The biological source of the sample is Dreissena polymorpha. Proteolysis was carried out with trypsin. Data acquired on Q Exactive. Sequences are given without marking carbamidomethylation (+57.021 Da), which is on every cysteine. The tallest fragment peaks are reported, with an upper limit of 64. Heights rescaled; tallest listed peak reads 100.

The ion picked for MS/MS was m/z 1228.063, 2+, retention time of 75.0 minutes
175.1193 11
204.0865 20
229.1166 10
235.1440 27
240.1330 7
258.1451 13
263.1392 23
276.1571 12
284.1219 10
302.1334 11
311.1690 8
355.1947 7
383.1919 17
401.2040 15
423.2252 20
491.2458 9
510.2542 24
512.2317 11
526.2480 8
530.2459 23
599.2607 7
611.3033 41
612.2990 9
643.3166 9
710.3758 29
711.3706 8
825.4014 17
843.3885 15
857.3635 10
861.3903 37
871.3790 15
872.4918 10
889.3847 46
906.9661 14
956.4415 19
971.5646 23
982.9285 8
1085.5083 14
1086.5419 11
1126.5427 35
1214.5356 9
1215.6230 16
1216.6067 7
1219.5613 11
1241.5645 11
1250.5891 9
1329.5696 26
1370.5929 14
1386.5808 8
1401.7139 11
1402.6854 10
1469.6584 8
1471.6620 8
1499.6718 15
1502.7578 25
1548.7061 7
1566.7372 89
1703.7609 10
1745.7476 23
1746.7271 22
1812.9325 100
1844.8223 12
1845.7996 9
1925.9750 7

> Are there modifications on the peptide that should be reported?
No.

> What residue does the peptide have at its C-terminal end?
It is lysine (K).

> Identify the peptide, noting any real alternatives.
YVLDCTHPVEDGIMDVTSFEK
Conf.: confident, 99%
Not ruled out: none

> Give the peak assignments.
229.1166: internal LD, 235.1440: a2, 258.1451: y2-H2O, 263.1392: b2, 276.1571: y2, 423.2252: y3, 491.2458: b4, 510.2542: y4, 611.3033: y5, 710.3758: y6, 825.4014: y7, 843.3885: y15-H2O 2+, 861.3903: a7, 871.3790: b7-H2O, 889.3847: b7, 956.4415: y8, 982.9285: y17 2+, 1085.5083: b9, 1126.5427: y10, 1214.5356: b10, 1219.5613: prec-NH3 2+, 1241.5645: y11, 1329.5696: b11, 1370.5929: y12, 1386.5808: b12, 1469.6584: y13, 1499.6718: b13, 1548.7061: y14-H2O, 1566.7372: y14, 1703.7609: y15, 1745.7476: b15, 1844.8223: b16
Probably mixed in: ETAVEIPNVTWEDVGGLENVKR, charge 2, m/z 1228.14; its peaks: 175.1193: y1, 302.1334: b3, 401.2040: b4, 530.2459: b5, 872.4918: y8, 971.5646: y9, 1215.6230: y11, 1401.7139: y12, 1502.7578: y13